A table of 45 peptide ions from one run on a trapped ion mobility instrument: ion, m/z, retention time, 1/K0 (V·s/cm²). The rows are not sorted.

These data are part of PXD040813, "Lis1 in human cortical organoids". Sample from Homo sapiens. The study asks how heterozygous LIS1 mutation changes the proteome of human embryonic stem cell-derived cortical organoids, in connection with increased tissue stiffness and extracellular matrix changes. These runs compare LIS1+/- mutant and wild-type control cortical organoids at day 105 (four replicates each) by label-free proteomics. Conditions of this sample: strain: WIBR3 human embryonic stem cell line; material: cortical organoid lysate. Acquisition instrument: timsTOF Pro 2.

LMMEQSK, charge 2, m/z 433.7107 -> 1/K0 0.741, RT 10.6 min
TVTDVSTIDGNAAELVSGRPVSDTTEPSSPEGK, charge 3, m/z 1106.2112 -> 1/K0 1.069, RT 55.5 min
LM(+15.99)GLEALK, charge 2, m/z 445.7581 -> 1/K0 0.792, RT 34.9 min
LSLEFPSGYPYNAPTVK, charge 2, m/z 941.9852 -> 1/K0 1.104, RT 64.9 min
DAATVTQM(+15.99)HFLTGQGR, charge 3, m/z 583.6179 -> 1/K0 0.809, RT 32.8 min
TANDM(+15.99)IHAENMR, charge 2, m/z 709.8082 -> 1/K0 0.915, RT 11.3 min
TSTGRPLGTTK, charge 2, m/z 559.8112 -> 1/K0 0.873, RT 4.0 min
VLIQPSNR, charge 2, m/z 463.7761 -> 1/K0 0.795, RT 15.7 min
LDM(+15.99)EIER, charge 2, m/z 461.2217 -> 1/K0 0.788, RT 13.6 min
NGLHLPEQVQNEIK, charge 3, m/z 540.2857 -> 1/K0 0.781, RT 44.8 min
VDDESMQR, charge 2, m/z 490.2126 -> 1/K0 0.769, RT 6.6 min
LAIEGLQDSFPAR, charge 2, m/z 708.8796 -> 1/K0 0.981, RT 57.0 min
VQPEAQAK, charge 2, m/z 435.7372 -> 1/K0 0.764, RT 2.6 min
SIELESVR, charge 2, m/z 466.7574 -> 1/K0 0.801, RT 28.3 min
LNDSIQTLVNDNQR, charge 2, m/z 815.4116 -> 1/K0 1.027, RT 51.6 min
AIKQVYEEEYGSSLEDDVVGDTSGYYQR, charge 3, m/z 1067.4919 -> 1/K0 1.008, RT 59.2 min
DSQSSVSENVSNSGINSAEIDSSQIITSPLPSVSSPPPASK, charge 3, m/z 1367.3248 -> 1/K0 1.177, RT 69.9 min
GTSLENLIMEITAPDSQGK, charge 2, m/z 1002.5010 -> 1/K0 1.097, RT 88.4 min
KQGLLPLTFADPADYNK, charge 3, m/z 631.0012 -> 1/K0 0.801, RT 62.0 min
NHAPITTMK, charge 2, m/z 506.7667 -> 1/K0 0.848, RT 7.9 min
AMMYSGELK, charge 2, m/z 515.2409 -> 1/K0 0.827, RT 28.9 min
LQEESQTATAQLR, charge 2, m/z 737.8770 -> 1/K0 0.955, RT 21.4 min
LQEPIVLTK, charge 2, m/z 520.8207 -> 1/K0 0.825, RT 40.1 min
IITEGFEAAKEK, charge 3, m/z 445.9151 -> 1/K0 0.750, RT 24.8 min
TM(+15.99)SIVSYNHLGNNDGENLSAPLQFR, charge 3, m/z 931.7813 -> 1/K0 0.950, RT 58.2 min
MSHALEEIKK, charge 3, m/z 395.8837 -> 1/K0 0.668, RT 10.7 min
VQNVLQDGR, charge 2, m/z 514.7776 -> 1/K0 0.824, RT 16.5 min
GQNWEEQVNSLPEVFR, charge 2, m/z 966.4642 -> 1/K0 1.105, RT 67.8 min
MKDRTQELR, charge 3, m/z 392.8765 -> 1/K0 0.692, RT 3.9 min
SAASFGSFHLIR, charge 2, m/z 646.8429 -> 1/K0 0.957, RT 47.8 min
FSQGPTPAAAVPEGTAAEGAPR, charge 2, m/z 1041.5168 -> 1/K0 1.118, RT 39.9 min
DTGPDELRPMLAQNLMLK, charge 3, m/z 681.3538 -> 1/K0 0.816, RT 66.0 min
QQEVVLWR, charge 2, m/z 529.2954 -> 1/K0 0.835, RT 40.6 min
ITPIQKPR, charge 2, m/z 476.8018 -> 1/K0 0.822, RT 9.2 min
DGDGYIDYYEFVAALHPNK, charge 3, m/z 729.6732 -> 1/K0 0.919, RT 75.9 min
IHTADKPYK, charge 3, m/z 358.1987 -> 1/K0 0.687, RT 3.5 min
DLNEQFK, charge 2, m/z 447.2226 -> 1/K0 0.755, RT 20.8 min
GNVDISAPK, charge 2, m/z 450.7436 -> 1/K0 0.756, RT 16.6 min
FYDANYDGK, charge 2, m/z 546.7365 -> 1/K0 0.852, RT 21.4 min
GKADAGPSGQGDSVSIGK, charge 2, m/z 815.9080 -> 1/K0 0.997, RT 13.7 min
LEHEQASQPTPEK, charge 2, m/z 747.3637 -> 1/K0 0.955, RT 7.4 min
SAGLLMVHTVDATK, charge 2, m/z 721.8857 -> 1/K0 0.995, RT 38.8 min
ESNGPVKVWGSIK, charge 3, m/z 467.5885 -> 1/K0 0.754, RT 34.5 min
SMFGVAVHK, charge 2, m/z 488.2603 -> 1/K0 0.820, RT 24.9 min
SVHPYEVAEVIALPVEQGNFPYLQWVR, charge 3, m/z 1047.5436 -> 1/K0 1.026, RT 103.9 min